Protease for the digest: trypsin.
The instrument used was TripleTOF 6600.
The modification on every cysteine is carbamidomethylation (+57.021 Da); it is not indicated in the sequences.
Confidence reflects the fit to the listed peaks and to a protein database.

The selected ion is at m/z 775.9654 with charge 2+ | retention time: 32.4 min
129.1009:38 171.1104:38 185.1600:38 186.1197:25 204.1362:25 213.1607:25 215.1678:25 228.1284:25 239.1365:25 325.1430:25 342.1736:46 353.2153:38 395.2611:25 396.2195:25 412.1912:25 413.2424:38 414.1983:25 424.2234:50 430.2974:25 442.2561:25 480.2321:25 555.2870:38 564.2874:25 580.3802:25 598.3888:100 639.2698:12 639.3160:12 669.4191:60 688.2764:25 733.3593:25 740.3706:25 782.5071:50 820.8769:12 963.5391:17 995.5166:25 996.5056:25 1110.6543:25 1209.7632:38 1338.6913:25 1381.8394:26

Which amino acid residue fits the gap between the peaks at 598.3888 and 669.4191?
Here the gap is 71.0303, a match for alanine (A) with its residue mass of 71.0371.

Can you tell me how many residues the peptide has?
Number of residues: 16.

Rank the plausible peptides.
AVGNVNTIIAPALIGK 0.99

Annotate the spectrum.
598.3888 (y6), 669.4191 (y7), 424.2234 (b5-17), 782.5071 (y8), 342.1736 (b4), 129.1009 (y1-18), 171.1104 (b2), 353.2153 (internal IAPA), 555.2870 (b6), 1209.7632 (y12), 430.2974 (y4), 204.1362 (y2), 228.1284 (b3), 325.1430 (b4-17), 395.2611 (internal IIAP), 639.3160 (b7-17)